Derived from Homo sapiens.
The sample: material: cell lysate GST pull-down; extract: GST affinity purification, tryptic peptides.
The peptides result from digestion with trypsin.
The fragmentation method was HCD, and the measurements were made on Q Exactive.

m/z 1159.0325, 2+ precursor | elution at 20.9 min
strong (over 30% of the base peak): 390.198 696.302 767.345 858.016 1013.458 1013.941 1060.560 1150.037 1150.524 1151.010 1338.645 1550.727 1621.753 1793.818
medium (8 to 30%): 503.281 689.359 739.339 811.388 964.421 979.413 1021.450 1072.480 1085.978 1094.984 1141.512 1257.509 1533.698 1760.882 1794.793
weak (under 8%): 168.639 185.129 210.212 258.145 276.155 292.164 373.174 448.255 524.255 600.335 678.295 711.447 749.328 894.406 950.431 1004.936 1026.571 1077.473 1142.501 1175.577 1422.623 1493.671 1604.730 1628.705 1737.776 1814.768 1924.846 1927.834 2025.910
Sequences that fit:
  KYTMGDAPDYDRSQWLNEK	0.99
PTMs: none; Chemical formula: C101H149N27O34S; Theoretical neutral mass: 2316.0481 Da; Intensity explained: 78%; Neutral mass: 2316.050 Da; Order taken from the database: G5-D6, P8-D9, R12-Q14
What each peak is: {"y2": 276.155, "y3": 390.198, "y4": 503.281, "y5": 689.359, "y8": 1060.560, "y9": 1175.577, "y10": 1338.645, "y12": 1550.727, "y13": 1621.753, "y13(2+)": 811.388, "y15": 1793.818, "y16": 1924.846, "y17": 2025.910, "y17(2+)": 1013.458, "y18(2+)": 1094.984, "b2": 292.164, "b4": 524.255, "b6": 696.302, "b7": 767.345, "b9": 979.413, "b10": 1142.501, "b11": 1257.509, "b14": 1628.705, "b15": 1814.768, "b16": 1927.834, "b16(2+)": 964.421, "b17(2+)": 1021.450, "b18(2+)": 1085.978, "y2-18": 258.145, "y3-17": 373.174, "y12-17": 1533.698, "y13-17": 1604.730, "y17-17(2+)": 1004.936, "b6-18": 678.295, "b7-18": 749.328, "b18-17(2+)": 1077.473, "a7": 739.339, "precursor-18(2+)": 1150.037, "precursor-17(2+)": 1150.524}